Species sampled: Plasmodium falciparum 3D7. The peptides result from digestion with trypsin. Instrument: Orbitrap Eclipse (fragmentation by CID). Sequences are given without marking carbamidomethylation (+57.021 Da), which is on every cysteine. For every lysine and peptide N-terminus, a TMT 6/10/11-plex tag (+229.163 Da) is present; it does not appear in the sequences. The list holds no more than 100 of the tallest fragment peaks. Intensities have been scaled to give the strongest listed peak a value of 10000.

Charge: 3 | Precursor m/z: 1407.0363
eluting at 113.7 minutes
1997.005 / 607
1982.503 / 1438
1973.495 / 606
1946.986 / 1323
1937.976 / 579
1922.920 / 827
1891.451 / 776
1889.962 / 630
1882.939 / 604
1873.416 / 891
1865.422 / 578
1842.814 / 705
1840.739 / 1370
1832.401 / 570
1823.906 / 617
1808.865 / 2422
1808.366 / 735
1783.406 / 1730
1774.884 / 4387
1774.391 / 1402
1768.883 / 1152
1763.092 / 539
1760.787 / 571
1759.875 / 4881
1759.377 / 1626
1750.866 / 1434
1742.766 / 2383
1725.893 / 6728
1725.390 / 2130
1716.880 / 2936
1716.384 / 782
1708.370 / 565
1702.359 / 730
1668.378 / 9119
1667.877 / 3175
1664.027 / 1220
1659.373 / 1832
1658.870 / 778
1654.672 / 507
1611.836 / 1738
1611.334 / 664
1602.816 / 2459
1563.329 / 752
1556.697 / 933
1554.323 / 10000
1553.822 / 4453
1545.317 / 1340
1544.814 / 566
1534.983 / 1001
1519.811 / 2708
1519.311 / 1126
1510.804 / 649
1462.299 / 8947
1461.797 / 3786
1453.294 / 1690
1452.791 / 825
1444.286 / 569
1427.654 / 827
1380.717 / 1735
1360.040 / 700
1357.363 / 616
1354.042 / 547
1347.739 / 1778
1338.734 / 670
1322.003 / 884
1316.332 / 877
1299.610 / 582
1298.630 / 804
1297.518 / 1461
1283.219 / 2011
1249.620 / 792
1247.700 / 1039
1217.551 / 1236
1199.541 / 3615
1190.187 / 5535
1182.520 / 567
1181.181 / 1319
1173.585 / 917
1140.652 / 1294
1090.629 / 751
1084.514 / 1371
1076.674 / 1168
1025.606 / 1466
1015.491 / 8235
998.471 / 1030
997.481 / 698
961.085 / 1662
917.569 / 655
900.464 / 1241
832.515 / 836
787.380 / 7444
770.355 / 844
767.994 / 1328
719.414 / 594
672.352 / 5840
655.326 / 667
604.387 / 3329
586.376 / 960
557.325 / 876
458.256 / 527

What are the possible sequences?
NNVDDLDS(ph)DVEEADVTEESAVETKKDEVK (very strong, 99%)

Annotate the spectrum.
{"458.256": "b2", "557.325": "b3", "586.376": "y3-H2O", "604.387": "y3", "655.326": "b4-NH3", "672.352": "b4", "719.414": "y4", "767.994": "y7²⁺", "770.355": "b5-NH3", "787.380": "b5", "832.515": "y8²⁺", "900.464": "b6", "917.569": "y10²⁺", "961.085": "y11²⁺", "997.481": "b7-H2O", "998.471": "b7-NH3", "1015.491": "b7", "1025.606": "y12²⁺", "1076.674": "y5", "1084.514": "b8-H3PO4", "1140.652": "y14²⁺", "1181.181": "y15-H2O²⁺", "1190.187": "y15²⁺", "1199.541": "b9-H3PO4", "1247.700": "y16²⁺", "1283.219": "y17²⁺", "1297.518": "b9", "1338.734": "y18-H2O²⁺", "1347.739": "y18²⁺", "1427.654": "b11-H3PO4", "1452.791": "y20-H2O²⁺", "1453.294": "y20-NH3²⁺", "1461.797": "y20²⁺", "1462.299": "y20²⁺ isotope", "1510.804": "y21-NH3²⁺", "1519.311": "y21²⁺", "1519.811": "y21²⁺ isotope", "1534.983": "y7", "1553.822": "y22-H3PO4²⁺", "1554.323": "y22-H3PO4²⁺ isotope", "1556.697": "b12-H3PO4", "1602.816": "y22²⁺", "1611.334": "y23-H3PO4²⁺", "1611.836": "y23-H3PO4²⁺ isotope", "1654.672": "b12", "1664.027": "y8", "1667.877": "y24-H3PO4²⁺", "1668.378": "y24-H3PO4²⁺ isotope", "1725.390": "y25-H3PO4²⁺", "1725.893": "y25-H3PO4²⁺ isotope", "1742.766": "b14-H3PO4", "1759.377": "b26-H3PO4²⁺", "1759.875": "b26-H3PO4²⁺ isotope", "1763.092": "y9", "1774.391": "y25²⁺", "1774.884": "y25²⁺ isotope", "1808.366": "b26²⁺", "1808.865": "b26²⁺ isotope", "1823.906": "b27-H3PO4²⁺", "1840.739": "b14", "1873.416": "b28-H3PO4²⁺"}